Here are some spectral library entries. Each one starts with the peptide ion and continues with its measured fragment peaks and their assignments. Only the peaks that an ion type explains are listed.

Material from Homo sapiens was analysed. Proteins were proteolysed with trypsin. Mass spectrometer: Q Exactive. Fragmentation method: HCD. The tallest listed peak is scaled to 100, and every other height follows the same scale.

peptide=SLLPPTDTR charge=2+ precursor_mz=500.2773
70.066,46 imm. P
74.061,10 imm. T
86.097,100 imm. L/I
88.040,5 imm. D
112.087,3 imm. R-NH3
158.092,5 y1-NH3
173.128,26 a2
175.119,19 y1
183.113,3 b2-H2O
201.123,27 b2
276.166,20 y2
295.151,5 y5²⁺
296.196,4 b3-H2O
343.676,12 y6²⁺
411.186,5 int(PPTD)
589.290,14 y5
686.345,17 y6
799.431,3 y7
How sure: 0.99

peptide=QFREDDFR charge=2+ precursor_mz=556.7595
84.045,15 imm. E-H2O
88.040,4 imm. D
101.072,11 a1
102.056,10 imm. E
112.087,9 imm. R-NH3
120.081,23 imm. F
157.109,2 y1-H2O
158.093,9 y1-NH3
175.119,35 y1
248.140,3 a2
259.109,3 b2-NH3
305.161,7 y2-NH3
322.188,100 y2
404.240,2 a3
432.234,2 b3
437.215,6 y3
547.751,3 parent-H2O²⁺
552.245,2 y4
659.278,3 b5-NH3
663.271,3 y5-H2O
676.303,10 b5
681.283,3 y5
773.321,7 b6-H2O
774.309,10 b6-NH3
791.332,34 b6
How sure: 0.99

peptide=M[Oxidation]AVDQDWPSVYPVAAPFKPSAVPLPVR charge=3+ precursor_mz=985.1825
219.079,63 b2
254.149,21 b3-CH4SO
266.150,27 int(PSV-H2O)
268.165,20 int(PVA)
284.160,34 int(PSV)
318.148,64 b3
339.202,18 int(PVAA)
354.214,8 y3-NH3
359.118,22 int(DQD)
373.222,18 int(PFK)
433.174,18 b4
447.223,18 int(PSVY)
581.375,23 y5
612.260,7 b6-CH4SO
676.260,13 b6
823.492,13 y16²⁺
838.511,7 y8
844.323,7 b7-H2O
935.563,78 y9
1046.606,8 y20²⁺
1307.784,86 y12
1308.786,100 y12 M+1
1378.815,19 y13
1379.821,31 y13 M+1
1449.859,23 y14
1450.871,28 y14 M+1
1645.996,50 y16
How sure: 0.99

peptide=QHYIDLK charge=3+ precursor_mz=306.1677
84.045,8 imm. Q-NH3
84.082,45 imm. K-NH3
86.097,69 imm. L/I
88.040,7 imm. D
101.072,3 a1
101.108,3 imm. K
110.072,18 imm. H
129.103,45 y1-H2O
130.087,37 y1-NH3
136.076,20 imm. Y
147.113,52 y1
201.124,12 int(ID-CO)
229.118,3 int(ID)
242.186,4 y2-H2O
243.169,2 y2-NH3
248.115,5 b2-H2O
249.098,100 b2-NH3
249.160,7 int(YI-CO)
260.197,32 y2
266.125,5 b2
273.134,1 int(HY-CO)
277.155,3 int(YI)
301.131,2 int(HY)
357.213,6 y3-H2O
375.224,10 y3
392.182,5 int(YID)
411.177,2 b3-H2O
412.162,32 b3-NH3
429.188,22 b3
488.309,1 y4
525.247,2 b4-NH3
640.273,4 b5-NH3
651.371,1 y5
How sure: 0.99

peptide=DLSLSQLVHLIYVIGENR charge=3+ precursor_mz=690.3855
175.118,16 y1
201.123,100 a2
216.097,11 int(SQ)
229.118,25 b2
289.161,16 y2
298.140,13 b3-H2O
316.152,12 b3
329.181,11 int(LSQ)
475.226,24 y4
588.309,11 y5
850.434,37 y7
963.527,19 y8
1076.608,17 y9
1213.673,20 y10
How sure: 0.99